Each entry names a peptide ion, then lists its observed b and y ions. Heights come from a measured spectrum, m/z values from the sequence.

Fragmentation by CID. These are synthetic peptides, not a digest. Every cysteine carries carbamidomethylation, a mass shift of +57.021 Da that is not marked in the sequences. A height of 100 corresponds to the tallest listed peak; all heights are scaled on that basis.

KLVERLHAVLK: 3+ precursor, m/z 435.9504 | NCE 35
147.113 → 3 (y1)
171.131 → 1 (b3^2+)
215.655 → 1 (y4^2+)
242.186 → 2 (b2)
260.197 → 2 (y2)
284.184 → 1 (y5^2+)
313.703 → 1 (b5^2+)
340.726 → 1 (y6^2+)
341.255 → 1 (b3)
359.265 → 1 (y3)
370.245 → 1 (b6^2+)
418.777 → 3 (y7^2+)
430.302 → 100 (y4)
470.297 → 1 (b4)
474.293 → 2 (b8^2+)
483.298 → 3 (y8^2+)
523.827 → 10 (b9^2+)
532.832 → 30 (y9^2+)
567.361 → 1 (y5)
580.369 → 12 (b10^2+)
589.374 → 35 (y10^2+)
680.445 → 1 (y6)
836.547 → 1 (y7)
876.541 → 1 (b7)

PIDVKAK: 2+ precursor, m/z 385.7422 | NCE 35
147.113 → 4 (y1)
211.144 → 23 (b2)
218.150 → 4 (y2)
223.160 → 1 (y4^2+)
277.171 → 1 (b5^2+)
312.689 → 9 (b6^2+)
326.171 → 15 (b3)
337.216 → 5 (y6^2+)
346.245 → 5 (y3)
425.239 → 6 (b4)
445.313 → 11 (y4)
553.334 → 4 (b5)
560.340 → 100 (y5)
624.372 → 6 (b6)
673.424 → 16 (y6)

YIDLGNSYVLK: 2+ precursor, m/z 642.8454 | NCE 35
260.197 → 6 (y2)
277.155 → 17 (b2)
359.265 → 2 (y3)
392.182 → 25 (b3)
447.258 → 1 (y8^2+)
504.772 → 2 (y9^2+)
505.266 → 13 (b4)
522.329 → 5 (y4)
561.314 → 2 (y10^2+)
562.287 → 4 (b5)
609.361 → 4 (y5)
676.330 → 1 (b6)
723.404 → 10 (y6)
763.362 → 2 (b7)
780.425 → 47 (y7)
893.509 → 16 (y8)
926.425 → 2 (b8)
1008.536 → 100 (y9)
1025.494 → 9 (b9)
1121.620 → 2 (y10)
1138.578 → 6 (b10)

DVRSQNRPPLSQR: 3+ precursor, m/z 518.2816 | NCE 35
175.119 → 11 (y1)
186.106 → 1 (b3^2+)
195.608 → 1 (y3^2+)
215.103 → 4 (b2)
252.150 → 1 (y4^2+)
300.677 → 4 (y5^2+)
303.178 → 2 (y2)
349.203 → 19 (y6^2+)
350.672 → 1 (b6^2+)
371.204 → 43 (b3)
390.210 → 11 (y3)
427.254 → 6 (y7^2+)
428.723 → 78 (b7^2+)
458.236 → 4 (b4)
477.249 → 11 (b8^2+)
484.275 → 8 (y8^2+)
503.294 → 22 (y4)
525.776 → 5 (b9^2+)
548.305 → 7 (y9^2+)
582.318 → 20 (b10^2+)
586.294 → 8 (b5)
591.821 → 62 (y10^2+)
600.346 → 23 (y5)
625.834 → 14 (b11^2+)
689.863 → 43 (b12^2+)
697.399 → 100 (y6)
700.337 → 5 (b6)
719.405 → 2 (y12^2+)
853.500 → 1 (y7)
856.438 → 2 (b7)
953.491 → 1 (b8)
967.543 → 1 (y8)
1163.628 → 1 (b10)
1250.660 → 1 (b11)